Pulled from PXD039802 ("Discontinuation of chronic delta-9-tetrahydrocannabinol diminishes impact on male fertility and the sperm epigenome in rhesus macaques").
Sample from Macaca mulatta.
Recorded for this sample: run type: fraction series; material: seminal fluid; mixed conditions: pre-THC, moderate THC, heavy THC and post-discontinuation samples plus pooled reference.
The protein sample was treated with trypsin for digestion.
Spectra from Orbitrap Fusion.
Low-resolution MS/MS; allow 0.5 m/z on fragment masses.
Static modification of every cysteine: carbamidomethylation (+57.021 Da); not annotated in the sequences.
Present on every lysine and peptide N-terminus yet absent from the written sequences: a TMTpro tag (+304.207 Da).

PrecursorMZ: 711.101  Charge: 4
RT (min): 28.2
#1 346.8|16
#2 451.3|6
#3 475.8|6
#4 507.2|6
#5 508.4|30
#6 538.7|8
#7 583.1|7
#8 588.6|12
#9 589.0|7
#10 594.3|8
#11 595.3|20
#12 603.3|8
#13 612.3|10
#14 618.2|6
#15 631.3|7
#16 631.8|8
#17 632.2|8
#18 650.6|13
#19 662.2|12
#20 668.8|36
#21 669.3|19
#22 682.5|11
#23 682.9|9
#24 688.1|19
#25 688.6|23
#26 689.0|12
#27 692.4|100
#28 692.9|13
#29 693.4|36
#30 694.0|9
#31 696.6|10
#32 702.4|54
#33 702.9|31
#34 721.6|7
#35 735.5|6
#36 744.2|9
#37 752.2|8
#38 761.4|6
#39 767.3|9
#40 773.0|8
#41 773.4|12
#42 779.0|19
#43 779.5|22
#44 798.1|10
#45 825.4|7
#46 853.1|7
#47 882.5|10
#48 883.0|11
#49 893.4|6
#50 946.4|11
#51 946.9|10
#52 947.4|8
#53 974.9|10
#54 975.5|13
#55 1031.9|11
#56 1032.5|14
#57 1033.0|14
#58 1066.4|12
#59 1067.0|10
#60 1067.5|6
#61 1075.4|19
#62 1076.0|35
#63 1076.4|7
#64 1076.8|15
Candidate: GGQDHHGTQNPSQDQGNSPSGK
Match probability: 0.99
Next best: none
Chemical formula: C103[13C]14H183N35[15N]4O43
Intensity explained: 38%
Backbone bonds with an ion: 10 of 21
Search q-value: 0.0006
Residues whose order the peaks leave open: G1-D4, H5-N10, P11-D14
Peak annotations:
346.8,y4^2
451.3,y1
475.8,y7^2
508.4,y2
595.3,y3
662.2,b4
668.8,b10^2
688.6,b17^3
692.4,y4
779.5,y5
882.5,b14^2
893.4,y6
946.4,b15^2
974.9,b16^2
1032.5,b17^2
1066.4,b18-H2O^2 or a8
1075.4,b18^2